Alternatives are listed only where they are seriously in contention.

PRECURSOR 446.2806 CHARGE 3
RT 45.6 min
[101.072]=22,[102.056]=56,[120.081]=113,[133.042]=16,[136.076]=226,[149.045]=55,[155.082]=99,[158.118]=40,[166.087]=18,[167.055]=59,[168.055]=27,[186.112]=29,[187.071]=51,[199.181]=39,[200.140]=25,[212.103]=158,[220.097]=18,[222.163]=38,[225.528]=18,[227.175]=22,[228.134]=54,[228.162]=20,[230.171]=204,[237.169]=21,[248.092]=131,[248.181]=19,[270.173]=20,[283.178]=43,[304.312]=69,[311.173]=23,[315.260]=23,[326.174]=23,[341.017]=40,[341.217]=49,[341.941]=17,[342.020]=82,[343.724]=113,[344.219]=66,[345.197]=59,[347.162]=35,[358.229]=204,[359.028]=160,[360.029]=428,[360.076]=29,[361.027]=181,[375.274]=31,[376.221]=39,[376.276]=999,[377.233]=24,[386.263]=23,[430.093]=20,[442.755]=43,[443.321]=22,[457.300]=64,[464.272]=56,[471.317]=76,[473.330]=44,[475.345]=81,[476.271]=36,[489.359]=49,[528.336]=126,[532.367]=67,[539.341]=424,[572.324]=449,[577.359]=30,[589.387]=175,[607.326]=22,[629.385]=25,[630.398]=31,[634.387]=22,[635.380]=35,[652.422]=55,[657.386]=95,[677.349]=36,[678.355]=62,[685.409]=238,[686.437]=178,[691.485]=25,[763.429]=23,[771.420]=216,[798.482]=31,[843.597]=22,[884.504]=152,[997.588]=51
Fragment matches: [(376.28, "y_1"), (539.34, "y_2"), (270.17, "y_2^2+"), (652.42, "y_3"), (344.22, "b_1"), (457.30, "b_2"), (572.32, "b_3"), (685.41, "b_4"), (798.48, "b_5"), (136.08, "immonium Y"), (230.17, "tag ion")]
Candidate peptides:
  (tmt)-NLDLLYK(tmt), 98%
Modifications: a TMT 6/10/11-plex tag on the N-terminus and a TMT 6/10/11-plex tag on K7
Precursor mass error: +2.4 ppm
Bonds covered: 6 of 6
Neutral mass: 1335.820 Da
Order not shown by the fragments: none

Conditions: The biological source of the sample is Rattus norvegicus. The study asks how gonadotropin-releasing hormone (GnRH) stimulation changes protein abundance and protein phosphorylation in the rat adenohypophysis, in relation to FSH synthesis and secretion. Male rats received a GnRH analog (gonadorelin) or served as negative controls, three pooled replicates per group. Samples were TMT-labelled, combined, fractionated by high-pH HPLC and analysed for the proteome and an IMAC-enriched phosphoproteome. The sample: material: adenohypophysis; multiplexed conditions: negative control and GnRH (gonadorelin) treated. Digestion: trypsin. Instrument: Q Exactive HF, HCD.